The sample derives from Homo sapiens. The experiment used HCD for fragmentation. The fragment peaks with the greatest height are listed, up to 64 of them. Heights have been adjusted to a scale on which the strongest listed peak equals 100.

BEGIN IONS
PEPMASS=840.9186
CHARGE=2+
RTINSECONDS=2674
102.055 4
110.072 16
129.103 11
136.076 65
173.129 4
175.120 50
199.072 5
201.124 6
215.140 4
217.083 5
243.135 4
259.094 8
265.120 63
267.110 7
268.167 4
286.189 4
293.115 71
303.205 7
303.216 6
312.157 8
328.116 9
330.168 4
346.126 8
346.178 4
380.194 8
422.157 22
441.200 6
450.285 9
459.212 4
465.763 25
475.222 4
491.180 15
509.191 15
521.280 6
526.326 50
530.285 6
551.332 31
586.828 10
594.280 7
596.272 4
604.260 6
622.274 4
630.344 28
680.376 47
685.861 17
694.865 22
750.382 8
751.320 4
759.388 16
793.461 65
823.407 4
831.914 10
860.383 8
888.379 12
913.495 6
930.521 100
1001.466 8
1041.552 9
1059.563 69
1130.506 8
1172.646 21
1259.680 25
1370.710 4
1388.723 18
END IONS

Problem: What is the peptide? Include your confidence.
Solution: YEESLEHLETFKR
How sure: 99%

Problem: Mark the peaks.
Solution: 930.52 y(7), 293.12 b(2), 1059.56 y(8), 136.08 immonium Y, 793.46 y(6), 265.12 a(2), 175.12 y(1), 680.38 y(5), 551.33 y(4), 630.34 y(10)²⁺, 1259.68 y(10), 465.76 y(7)²⁺, 694.87 y(11)²⁺, 422.16 b(3), 1172.65 y(9), 1388.72 y(11), 685.86 y(11)-H2O²⁺, 759.39 y(12)²⁺, 110.07 immonium H, 509.19 b(4), 491.18 b(4)-H2O, 888.38 b(7), 831.91 precursor-H2O²⁺, 586.83 y(9)²⁺, 450.29 y(3), 1041.55 y(8)-H2O, 328.12 int. EES-H2O, 750.38 y(12)-H2O²⁺, 312.16 int. ESL-H2O, 259.09 int. EE, 380.19 int. LEH, 1130.51 b(9), 860.38 a(7), 1001.47 b(8), 346.13 int. EES, 267.11 int. EH, 594.28 a(5), 303.22 y(2), 530.29 y(8)²⁺, 913.50 y(7)-NH3, 201.12 int. SL, 521.28 y(8)-H2O²⁺, 604.26 b(5)-H2O, 217.08 int. ES, 199.07 int. ES-H2O, 751.32 b(6), 622.27 b(5), 330.17 int. ESL, 173.13 int. SL-CO, 286.19 y(2)-NH3, 102.06 immonium E, 459.21 int. EESL, 1370.71 y(11)-H2O, 215.14 int. LE-CO, 243.14 int. LE

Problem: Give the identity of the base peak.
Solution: m/z 930.521, ion y(7), the last 7 residues (HLETFKR), charge 1+.

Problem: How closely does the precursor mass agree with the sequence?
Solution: The calculated m/z equals 840.9150; accordingly, the error equals +4.2 ppm.

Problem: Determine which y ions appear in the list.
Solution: y1, y2, y3, y4, y5, y6, y7, y8, y9, y10, y11 and y12.

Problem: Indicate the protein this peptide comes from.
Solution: Myosin-6 (MYH6, P13533), residues 1490 to 1502; number of other genes with the same peptide: 1.